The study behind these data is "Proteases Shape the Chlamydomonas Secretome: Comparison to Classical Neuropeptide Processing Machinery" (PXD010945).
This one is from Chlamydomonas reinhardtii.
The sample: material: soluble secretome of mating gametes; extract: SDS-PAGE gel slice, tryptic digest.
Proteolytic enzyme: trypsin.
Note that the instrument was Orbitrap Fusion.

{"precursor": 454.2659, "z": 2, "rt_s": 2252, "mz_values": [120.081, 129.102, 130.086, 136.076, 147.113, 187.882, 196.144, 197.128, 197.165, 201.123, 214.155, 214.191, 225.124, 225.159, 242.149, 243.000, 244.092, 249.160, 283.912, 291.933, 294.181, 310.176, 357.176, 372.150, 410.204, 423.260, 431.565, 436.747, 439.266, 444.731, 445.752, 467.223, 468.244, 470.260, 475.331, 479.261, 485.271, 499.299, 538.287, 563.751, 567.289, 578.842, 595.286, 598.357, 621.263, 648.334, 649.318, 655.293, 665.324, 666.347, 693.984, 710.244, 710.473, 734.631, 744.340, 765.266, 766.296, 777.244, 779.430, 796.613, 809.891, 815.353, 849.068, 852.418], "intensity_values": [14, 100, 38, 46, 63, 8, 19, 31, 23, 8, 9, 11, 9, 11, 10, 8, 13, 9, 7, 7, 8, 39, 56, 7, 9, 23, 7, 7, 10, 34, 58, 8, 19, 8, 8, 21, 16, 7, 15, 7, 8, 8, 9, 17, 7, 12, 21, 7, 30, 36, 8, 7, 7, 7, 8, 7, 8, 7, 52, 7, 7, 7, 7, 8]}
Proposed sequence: KIQDLYK (confident)
Mods: none | Precursor mass error: -0.2 ppm | Intensity explained: 60% | Bonds covered: 6 of 6 | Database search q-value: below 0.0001 | From protein: Asparagine synthetase [glutamine-hydrolyzing] (CHLRE_01g004300v5, A8JG07) | Protein positions: 378-384 | Protein's organism: Chlamydomonas reinhardtii | Measured neutral mass: 906.517 Da
Fragment assignments:
y1-H2O: 129.102
y1-NH3: 130.086
immonium Y: 136.076
y1: 147.113
int. IQ-CO: 214.155
a2: 214.191
b2-NH3: 225.159
int. IQ: 242.149
int. QD: 244.092
y2: 310.176
int. IQD: 357.176
y3: 423.260
precursor-NH3++: 445.752
b4-NH3: 468.244
int. IQDL: 470.260
b4: 485.271
y4: 538.287
b5: 598.357
y5-H2O: 648.334
y5-NH3: 649.318
y5: 666.347
y6: 779.430